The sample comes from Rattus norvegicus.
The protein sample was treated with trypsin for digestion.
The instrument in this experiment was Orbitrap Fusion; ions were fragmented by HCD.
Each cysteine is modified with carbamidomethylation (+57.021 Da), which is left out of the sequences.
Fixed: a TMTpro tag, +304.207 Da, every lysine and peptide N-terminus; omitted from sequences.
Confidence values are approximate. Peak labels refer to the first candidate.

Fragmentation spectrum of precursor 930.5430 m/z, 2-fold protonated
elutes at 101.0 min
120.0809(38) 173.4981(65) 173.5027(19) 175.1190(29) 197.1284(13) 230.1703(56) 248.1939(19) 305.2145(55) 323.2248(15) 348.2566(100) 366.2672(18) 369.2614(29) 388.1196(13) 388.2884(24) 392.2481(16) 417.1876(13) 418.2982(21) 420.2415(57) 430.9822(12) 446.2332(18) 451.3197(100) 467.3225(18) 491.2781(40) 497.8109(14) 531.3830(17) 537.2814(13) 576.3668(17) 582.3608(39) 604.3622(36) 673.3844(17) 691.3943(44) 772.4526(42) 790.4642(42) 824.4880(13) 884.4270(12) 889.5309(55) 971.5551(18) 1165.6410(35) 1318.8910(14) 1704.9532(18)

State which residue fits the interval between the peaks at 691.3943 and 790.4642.
The gap is 99.0699, which matches valine (V), residue mass 99.0684.

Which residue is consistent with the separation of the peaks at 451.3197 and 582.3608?
Difference 131.0411, in line with methionine (M) (residue mass 131.0405).

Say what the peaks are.
451.32 y1 | 582.36 y2 | 824.49 y4 | 971.56 y5 | 420.24 b1 | 491.28 b2 | 604.36 b3 | 691.39 b4 | 790.46 b5 | 889.53 b6 | 1165.64 b8 | 673.38 b4-H2O | 772.45 b5-H2O | 392.25 a1 | 576.37 a3 | 120.08 imm(F) | 305.21 intact tag

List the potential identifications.
1. DALSVVFEIMK: 99%